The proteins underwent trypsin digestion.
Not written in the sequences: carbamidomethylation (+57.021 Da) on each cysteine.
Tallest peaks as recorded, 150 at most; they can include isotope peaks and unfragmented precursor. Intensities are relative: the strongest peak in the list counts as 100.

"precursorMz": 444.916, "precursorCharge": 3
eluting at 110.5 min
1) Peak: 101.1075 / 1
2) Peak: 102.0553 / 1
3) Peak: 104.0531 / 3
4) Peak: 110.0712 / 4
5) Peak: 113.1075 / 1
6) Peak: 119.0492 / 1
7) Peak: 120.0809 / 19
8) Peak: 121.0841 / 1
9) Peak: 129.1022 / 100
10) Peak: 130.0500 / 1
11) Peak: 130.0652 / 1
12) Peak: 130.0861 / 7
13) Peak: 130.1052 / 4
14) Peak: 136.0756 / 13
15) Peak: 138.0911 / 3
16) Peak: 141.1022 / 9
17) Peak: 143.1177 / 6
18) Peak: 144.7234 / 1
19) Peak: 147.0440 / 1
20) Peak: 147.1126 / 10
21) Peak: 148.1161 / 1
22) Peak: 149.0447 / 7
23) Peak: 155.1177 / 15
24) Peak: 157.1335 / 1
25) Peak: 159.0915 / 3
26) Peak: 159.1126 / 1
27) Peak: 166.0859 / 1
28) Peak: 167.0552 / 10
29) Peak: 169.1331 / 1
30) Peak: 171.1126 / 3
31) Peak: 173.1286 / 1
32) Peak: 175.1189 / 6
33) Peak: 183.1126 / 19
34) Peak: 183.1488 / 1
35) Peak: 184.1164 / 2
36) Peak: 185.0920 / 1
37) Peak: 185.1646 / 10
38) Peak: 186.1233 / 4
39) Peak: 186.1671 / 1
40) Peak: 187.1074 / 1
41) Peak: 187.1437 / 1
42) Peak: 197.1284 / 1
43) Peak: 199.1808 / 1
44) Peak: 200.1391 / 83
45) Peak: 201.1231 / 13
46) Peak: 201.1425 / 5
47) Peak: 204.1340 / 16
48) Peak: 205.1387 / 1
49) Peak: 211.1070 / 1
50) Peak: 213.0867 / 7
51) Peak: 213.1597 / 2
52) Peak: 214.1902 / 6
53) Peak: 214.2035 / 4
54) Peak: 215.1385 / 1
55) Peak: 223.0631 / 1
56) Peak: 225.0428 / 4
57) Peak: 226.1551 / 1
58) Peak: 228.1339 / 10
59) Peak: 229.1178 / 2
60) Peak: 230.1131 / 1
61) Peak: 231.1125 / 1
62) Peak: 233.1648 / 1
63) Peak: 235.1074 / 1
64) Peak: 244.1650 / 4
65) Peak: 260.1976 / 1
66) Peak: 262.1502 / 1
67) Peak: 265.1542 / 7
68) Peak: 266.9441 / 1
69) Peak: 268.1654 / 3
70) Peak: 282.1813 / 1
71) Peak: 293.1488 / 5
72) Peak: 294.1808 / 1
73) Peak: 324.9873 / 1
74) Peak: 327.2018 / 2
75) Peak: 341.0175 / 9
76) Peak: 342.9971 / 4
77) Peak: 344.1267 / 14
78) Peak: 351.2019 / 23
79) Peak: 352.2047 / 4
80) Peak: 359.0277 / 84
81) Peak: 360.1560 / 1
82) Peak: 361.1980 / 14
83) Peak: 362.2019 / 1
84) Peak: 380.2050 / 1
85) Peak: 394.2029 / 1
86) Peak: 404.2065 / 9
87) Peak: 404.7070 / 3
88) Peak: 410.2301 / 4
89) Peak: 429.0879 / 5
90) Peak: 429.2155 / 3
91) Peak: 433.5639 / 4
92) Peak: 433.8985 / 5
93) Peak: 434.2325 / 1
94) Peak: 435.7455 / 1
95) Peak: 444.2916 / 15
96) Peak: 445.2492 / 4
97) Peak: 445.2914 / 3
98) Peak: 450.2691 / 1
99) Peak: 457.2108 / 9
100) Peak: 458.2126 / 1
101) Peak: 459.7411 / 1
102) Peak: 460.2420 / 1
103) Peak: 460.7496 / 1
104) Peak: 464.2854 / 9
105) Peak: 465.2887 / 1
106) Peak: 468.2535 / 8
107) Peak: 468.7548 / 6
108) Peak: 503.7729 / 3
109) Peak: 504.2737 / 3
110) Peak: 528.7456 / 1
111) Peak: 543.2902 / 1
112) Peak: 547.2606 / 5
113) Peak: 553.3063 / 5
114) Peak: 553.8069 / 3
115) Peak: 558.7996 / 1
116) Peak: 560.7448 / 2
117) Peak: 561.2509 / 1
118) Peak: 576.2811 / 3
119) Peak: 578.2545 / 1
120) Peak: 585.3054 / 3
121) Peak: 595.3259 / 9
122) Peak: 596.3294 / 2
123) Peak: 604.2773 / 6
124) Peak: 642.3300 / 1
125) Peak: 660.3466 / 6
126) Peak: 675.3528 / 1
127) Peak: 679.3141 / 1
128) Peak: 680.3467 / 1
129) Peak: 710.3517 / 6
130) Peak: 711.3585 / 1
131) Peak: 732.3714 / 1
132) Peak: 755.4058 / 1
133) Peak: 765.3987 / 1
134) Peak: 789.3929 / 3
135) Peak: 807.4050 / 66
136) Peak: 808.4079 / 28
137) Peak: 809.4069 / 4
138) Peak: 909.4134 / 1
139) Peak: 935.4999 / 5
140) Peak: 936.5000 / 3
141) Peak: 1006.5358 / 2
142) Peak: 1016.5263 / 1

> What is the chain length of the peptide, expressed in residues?
Its length is 12 residues.

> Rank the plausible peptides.
NLVAKPDMLFGK
Confidence in the match: 99%
Other contenders: n/a

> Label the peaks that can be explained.
101.1075 -> K immonium | 104.0531 -> M immonium | 120.0809 -> F immonium | 121.0841 -> F immonium 13C | 129.1022 -> y_1-18 | 130.0861 -> y_1-17 | 143.1177 -> internal-VA-28 | 147.1126 -> y_1 | 148.1161 -> y_1 13C | 171.1126 -> internal-VA | 185.0920 -> internal-PD-28 | 185.1646 -> internal-LV-28 | 186.1233 -> y_2-18 | 186.1671 -> internal-LV-28 13C | 187.1074 -> y_2-17 | 200.1391 -> a_2 | 201.1425 -> a_2 13C | 204.1340 -> y_2 | 205.1387 -> y_2 13C | 211.1070 -> b_2-17 | 213.0867 -> internal-PD | 213.1597 -> internal-LV | 226.1551 -> internal-KP | 228.1339 -> b_2 | 327.2018 -> b_3 | 344.1267 -> internal-PDM | 351.2019 -> y_3 | 352.2047 -> y_3 13C | 360.1560 -> internal-DML | 361.1980 -> b_7-17^2 | 404.2065 -> y_7^2 | 404.7070 -> y_7^2 13C | 457.2108 -> internal-PDML | 458.2126 -> internal-PDML 13C | 459.7411 -> y_8-17^2 | 460.2420 -> y_8-17^2 13C | 464.2854 -> y_4 | 465.2887 -> y_4 13C | 468.2535 -> y_8^2 | 468.7548 -> y_8^2 13C | 503.7729 -> y_9^2 | 504.2737 -> y_9^2 13C | 553.3063 -> y_10^2 | 553.8069 -> y_10^2 13C | 585.3054 -> b_11-17^2 | 595.3259 -> y_5 | 596.3294 -> y_5 13C | 604.2773 -> internal-PDMLF | 710.3517 -> y_6 | 711.3585 -> y_6 13C | 789.3929 -> y_7-18 | 807.4050 -> y_7 | 808.4079 -> y_7 13C | 809.4069 -> y_7 13C2 | 935.4999 -> y_8 | 936.5000 -> y_8 13C | 1006.5358 -> y_9